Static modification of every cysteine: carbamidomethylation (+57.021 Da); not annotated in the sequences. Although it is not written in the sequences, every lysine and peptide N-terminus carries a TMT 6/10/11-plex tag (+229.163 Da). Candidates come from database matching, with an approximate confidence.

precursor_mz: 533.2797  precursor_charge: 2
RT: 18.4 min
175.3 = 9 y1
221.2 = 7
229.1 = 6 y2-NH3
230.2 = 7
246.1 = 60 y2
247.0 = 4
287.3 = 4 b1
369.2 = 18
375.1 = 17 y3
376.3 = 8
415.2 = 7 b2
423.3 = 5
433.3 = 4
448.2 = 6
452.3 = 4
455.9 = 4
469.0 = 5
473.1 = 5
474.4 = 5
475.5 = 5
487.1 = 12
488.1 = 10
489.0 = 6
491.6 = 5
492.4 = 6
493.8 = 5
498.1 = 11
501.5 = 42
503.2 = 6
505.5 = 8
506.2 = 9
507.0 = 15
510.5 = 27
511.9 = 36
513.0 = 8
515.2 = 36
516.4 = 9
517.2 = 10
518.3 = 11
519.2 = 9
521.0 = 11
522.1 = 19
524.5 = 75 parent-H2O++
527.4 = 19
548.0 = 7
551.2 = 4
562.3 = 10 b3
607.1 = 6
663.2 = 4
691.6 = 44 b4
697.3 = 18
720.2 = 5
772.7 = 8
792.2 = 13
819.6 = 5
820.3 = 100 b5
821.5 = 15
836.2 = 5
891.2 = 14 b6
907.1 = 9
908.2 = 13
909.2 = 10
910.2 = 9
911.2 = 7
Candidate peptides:
  GQFEEAR (fairly high)
Modified residues: only the fixed ones | Molecular formula: C43[13C]4H73N12[15N]O15 | Explained intensity: 38% | Backbone bonds with an ion: 6 of 6 | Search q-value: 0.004 | Protein: Probable inactive tRNA-specific adenosine deaminase-like protein 3 (ADAT3, Q96EY9) | Taxon: Homo sapiens | Order not shown by the fragments: none

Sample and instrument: Species of origin: Homo sapiens. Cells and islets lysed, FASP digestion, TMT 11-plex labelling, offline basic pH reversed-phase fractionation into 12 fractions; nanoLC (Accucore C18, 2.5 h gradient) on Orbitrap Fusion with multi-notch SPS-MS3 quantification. Recorded for this sample: run type: fraction series; material: hiPSC-derived pancreatic endocrine cells and adult pancreatic islets (mixed in TMT pool); extract: basic pH reversed-phase peptide fraction. The digestion used trypsin. Instrument used: Orbitrap Fusion. Fragmentation used: CID. Fragment tolerance: 0.5 m/z.